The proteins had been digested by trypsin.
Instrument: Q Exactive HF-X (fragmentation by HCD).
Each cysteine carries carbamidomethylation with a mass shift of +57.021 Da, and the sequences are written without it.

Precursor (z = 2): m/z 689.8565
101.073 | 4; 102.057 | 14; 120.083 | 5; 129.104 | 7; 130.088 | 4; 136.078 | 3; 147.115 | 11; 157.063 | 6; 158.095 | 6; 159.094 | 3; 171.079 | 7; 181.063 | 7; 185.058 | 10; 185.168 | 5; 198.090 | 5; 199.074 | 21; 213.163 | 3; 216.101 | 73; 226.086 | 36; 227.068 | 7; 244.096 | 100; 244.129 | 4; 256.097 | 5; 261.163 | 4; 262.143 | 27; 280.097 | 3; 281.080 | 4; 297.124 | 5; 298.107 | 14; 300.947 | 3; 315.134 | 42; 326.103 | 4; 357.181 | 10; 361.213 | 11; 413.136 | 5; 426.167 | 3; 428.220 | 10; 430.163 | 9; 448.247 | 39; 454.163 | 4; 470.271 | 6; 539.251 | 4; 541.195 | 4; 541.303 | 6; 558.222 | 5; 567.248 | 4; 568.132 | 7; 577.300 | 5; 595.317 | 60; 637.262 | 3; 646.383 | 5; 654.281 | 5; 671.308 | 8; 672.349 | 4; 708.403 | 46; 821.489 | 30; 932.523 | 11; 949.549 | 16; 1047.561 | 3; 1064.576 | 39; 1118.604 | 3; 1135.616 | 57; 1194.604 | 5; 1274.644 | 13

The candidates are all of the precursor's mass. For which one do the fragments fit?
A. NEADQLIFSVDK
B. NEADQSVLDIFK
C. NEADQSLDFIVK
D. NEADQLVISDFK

Option A. Number of matched b and y ions: 15 for A, 9 for B, 9 for C and 11 for D.

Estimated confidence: 99%
Assignments:
mz,ion
101.073,imm. Q
102.057,imm. E
120.083,imm. F
129.104,y1-H2O
130.088,y1-NH3
147.115,y1
216.101,a2
226.086,b2-H2O
227.068,b2-NH3
244.096,b2
261.163,internal-IF
262.143,y2
297.124,b3-H2O
298.107,b3-NH3
315.134,b3
357.181,internal-DQL
361.213,y3
413.136,b4-NH3
428.220,internal-ADQL
430.163,b4
448.247,y4
470.271,internal-DQLI
541.195,b5-NH3
558.222,b5
595.317,y5
654.281,b6-NH3
671.308,b6
708.403,y6
821.489,y7
932.523,y8-NH3
949.549,y8
1064.576,y9
1135.616,y10